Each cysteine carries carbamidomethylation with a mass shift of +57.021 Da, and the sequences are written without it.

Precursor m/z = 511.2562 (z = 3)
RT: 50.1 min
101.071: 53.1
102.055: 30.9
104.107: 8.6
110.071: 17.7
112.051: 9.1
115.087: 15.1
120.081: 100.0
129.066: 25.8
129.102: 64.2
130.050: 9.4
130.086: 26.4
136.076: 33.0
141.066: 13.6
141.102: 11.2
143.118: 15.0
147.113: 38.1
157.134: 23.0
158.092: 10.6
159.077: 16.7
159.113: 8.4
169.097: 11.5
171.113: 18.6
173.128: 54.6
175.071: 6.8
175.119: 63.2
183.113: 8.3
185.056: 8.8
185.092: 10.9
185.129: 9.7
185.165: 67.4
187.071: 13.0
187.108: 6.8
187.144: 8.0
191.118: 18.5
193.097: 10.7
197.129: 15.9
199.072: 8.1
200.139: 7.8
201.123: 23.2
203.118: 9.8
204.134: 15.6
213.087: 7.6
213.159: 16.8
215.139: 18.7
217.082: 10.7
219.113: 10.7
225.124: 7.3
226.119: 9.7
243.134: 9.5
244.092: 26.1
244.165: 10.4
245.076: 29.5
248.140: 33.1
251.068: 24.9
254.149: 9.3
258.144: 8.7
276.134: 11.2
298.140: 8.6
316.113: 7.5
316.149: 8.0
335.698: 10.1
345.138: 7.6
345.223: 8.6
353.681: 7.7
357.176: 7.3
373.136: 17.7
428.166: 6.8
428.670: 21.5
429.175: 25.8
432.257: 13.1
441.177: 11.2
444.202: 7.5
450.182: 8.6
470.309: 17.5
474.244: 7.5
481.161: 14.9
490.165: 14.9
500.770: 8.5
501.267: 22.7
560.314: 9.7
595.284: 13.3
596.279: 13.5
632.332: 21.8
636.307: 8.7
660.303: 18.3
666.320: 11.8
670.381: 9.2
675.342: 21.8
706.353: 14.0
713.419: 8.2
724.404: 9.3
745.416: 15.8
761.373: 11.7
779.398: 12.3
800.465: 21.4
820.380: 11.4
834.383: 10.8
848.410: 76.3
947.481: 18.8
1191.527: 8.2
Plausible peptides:
1) VLGADEVSEEEAKR - 0.99
Mods: none
Formula: C63H106N18O26
Calculated monoisotopic mass: 1530.7526 Da
Precursor mass error: -3.8 ppm
Matched intensity: 20%
Precursor neutral mass: 1530.747 Da
Stretches of unproven order: V1-L2, G3-A4, D5-E6, E10-K13
Assigned peaks: 175.119 = y1 | 632.332 = y5 | 761.373 = y6 | 848.410 = y7 | 947.481 = y8 | 474.244 = y8²⁺ | 1191.527 = y10 | 596.279 = y10²⁺ | 660.303 = y12²⁺ | 213.159 = b2 | 158.092 = y1-NH3 | 185.165 = a2 | 102.055 = Imm-E

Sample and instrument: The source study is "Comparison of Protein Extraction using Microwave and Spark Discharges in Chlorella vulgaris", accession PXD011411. This one is from Chlorella vulgaris. Experimental condition: material: whole cells; treatment: spark discharge; extract: pellet; time: directly processed. The proteins underwent trypsin digestion. These are HCD spectra acquired on Q Exactive.